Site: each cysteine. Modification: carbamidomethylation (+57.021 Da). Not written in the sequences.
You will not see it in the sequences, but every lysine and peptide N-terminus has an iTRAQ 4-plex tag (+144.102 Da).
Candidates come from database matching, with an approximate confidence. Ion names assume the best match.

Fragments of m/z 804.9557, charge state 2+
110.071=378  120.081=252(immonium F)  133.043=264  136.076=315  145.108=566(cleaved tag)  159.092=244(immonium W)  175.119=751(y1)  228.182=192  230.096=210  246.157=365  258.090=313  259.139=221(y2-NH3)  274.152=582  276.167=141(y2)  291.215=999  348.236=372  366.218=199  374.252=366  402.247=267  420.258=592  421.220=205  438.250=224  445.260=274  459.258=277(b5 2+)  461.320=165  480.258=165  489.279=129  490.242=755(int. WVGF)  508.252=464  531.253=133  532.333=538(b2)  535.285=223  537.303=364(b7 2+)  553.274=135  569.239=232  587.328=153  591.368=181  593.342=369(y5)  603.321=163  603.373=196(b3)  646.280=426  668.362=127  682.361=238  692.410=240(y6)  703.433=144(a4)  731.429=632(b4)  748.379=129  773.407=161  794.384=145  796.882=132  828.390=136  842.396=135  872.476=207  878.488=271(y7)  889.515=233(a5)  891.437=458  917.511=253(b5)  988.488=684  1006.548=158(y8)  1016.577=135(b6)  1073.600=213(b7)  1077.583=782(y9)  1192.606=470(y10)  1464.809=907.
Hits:
  KDAQWVGFITR | 99%
Modifications: only the fixed ones; Chemical formula: C69[13C]6H117N19[15N]2O18; Monoisotopic mass: 1607.9027 Da; Precursor mass error: -3.7 ppm; Cleavages seen: 9 of 10; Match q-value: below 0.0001; From protein: Acid ceramidase (Asah1, Q9WV54); Location: 243-253; Taxon: Mus musculus; Precursor neutral mass: 1607.897 Da; Residues whose order the peaks leave open: F8-I9

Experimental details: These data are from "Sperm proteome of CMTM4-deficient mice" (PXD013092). Sample from Mus musculus. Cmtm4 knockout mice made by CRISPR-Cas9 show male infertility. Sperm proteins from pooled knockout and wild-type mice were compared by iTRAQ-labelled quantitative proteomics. Protein cleavage by trypsin. Measurements were performed with Q Exactive as the instrument.